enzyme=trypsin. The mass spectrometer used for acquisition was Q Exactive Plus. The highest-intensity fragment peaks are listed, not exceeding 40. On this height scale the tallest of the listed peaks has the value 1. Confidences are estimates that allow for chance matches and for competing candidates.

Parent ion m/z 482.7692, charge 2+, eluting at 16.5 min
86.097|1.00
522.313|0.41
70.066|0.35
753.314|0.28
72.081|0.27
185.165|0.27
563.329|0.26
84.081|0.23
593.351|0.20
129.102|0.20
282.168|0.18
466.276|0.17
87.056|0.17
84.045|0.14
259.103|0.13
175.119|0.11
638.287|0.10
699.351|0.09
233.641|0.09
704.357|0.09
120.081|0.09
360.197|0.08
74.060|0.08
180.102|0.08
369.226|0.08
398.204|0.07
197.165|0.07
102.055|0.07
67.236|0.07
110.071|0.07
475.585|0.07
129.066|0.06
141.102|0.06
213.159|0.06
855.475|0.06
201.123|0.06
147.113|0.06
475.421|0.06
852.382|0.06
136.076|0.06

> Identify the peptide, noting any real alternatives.
SGNLAPHLR
Est. probability: 98%

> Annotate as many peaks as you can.
ion	m/z
imm(L/I)	86.097
y4	522.313
imm(P)	70.066
y5	593.351
imm(N)	87.056
b3	259.103
y1	175.119
imm(H)	110.071